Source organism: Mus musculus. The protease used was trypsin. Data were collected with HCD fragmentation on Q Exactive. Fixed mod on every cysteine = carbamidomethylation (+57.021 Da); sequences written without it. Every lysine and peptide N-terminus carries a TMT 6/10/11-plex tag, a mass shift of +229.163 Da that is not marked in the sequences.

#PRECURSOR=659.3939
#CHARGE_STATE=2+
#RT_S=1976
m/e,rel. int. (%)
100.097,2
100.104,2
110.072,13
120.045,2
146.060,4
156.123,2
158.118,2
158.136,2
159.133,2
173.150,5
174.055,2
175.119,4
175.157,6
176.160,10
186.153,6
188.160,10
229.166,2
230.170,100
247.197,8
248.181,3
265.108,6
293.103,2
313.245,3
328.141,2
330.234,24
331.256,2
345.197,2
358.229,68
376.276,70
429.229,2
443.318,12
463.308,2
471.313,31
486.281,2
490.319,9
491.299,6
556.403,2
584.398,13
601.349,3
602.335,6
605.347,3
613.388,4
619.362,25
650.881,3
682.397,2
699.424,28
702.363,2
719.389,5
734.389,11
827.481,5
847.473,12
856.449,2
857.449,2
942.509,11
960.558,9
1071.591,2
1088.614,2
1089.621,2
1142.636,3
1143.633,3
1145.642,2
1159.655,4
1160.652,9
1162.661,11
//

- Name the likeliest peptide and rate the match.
  QIIDQDK, probability 99%

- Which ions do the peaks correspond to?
  230.170 [intact tag], 376.276 [y_1], 358.229 [b_1], 471.313 [b_2], 699.424 [b_4], 619.362 [y_3], 330.234 [a_1], 584.398 [b_3], 847.473 [y_5], 443.318 [a_2], 734.389 [y_4], 942.509 [b_6], 960.558 [y_6], 491.299 [y_2], 602.335 [y_3-NH3], 827.481 [b_5], 650.881 [precursor-NH3^2], 601.349 [y_3-H2O], 682.397 [b_4-NH3], 556.403 [a_3]

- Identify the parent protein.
  Tight junction protein 1 (Tjp1, P39447), residues 696 to 702.